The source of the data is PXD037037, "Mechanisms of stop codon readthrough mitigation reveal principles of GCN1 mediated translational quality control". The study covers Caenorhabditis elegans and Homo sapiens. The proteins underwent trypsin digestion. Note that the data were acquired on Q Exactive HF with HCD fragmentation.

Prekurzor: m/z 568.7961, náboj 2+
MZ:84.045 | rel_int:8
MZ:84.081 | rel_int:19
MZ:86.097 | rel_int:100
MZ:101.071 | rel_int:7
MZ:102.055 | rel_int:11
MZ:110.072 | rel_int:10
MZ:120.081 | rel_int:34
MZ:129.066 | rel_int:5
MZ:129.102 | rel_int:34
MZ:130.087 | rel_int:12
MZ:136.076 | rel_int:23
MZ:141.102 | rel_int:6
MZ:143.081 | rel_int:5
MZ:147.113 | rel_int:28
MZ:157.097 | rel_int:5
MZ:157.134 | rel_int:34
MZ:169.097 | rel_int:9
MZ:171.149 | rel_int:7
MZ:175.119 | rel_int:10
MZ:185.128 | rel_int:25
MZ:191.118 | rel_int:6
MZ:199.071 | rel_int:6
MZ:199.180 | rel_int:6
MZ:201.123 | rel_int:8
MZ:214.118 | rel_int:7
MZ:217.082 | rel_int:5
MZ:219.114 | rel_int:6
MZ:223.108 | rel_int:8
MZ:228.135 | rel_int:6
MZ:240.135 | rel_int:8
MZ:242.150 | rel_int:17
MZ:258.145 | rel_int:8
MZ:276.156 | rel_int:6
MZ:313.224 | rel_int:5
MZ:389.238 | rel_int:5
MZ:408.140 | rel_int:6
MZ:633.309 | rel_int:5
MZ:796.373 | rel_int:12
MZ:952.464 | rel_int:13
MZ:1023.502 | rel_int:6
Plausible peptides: {"LAGVYDELEK": "confident"}
Modified residues: none
Formula: C51H81N11O18
Share of listed intensity explained: 73%
Cleavages seen: 8 of 9
Order not shown by the fragments: D6-E7
Matched peaks: imm E-H2O at 84.045 | imm K-NH3 at 84.081 | imm L/I at 86.097 | AG-CO internal at 101.071 | imm E at 102.055 | AG internal at 129.066 | y1-H2O at 129.102 | y1-NH3 at 130.087 | imm Y at 136.076 | y1 at 147.113 | GV internal at 157.097 | a2 at 157.134 | b2 at 185.128 | AGV internal at 228.135 | b3 at 242.150 | y2-H2O at 258.145 | y2 at 276.156 | y3 at 389.238 | YDE internal at 408.140 | y5 at 633.309 | y6 at 796.373 | y8 at 952.464 | y9 at 1023.502